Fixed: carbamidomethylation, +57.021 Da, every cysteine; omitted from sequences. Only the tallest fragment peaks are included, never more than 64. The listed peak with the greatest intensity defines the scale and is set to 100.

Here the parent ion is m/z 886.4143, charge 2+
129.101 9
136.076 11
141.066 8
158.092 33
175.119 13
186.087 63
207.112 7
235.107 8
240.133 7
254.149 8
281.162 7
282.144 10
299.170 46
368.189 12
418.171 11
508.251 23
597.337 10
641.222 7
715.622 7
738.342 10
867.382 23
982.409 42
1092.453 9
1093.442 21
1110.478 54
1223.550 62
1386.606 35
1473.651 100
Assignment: NAISYLQDETETMTR (99%)
PTMs: none
Molecular formula: C73H118N20O29S
Intensity explained: 88%
Backbone bonds with an ion: 10 of 14
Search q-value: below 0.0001
Protein: Aldehyde-alcohol dehydrogenase (adhE, A0AAX1K2M4)
Protein's organism: Streptococcus mutans
Residues the ladder does not order: N1-A2, T10-E11, T12-T14
Peak labels:
  136.076 imm(Y)
  158.092 a2
  175.119 y1
  186.087 b2
  281.162 b3-H2O
  282.144 b3-NH3
  299.170 b3
  368.189 b4-H2O
  508.251 y4
  738.342 y6
  867.382 y7
  982.409 y8
  1092.453 y9-H2O
  1093.442 y9-NH3
  1110.478 y9
  1223.550 y10
  1386.606 y11
  1473.651 y12

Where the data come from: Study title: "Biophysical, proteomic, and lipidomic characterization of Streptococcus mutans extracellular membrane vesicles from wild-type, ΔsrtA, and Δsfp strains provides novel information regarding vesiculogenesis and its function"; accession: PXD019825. Organism of origin: Streptococcus mutans serotype C. The sample: material: cytoplasmic membrane; medium: Terleckyj defined medium; genotype: srtA deletion. The digesting enzyme was trypsin. Tandem mass spectra were obtained on Q Exactive HF.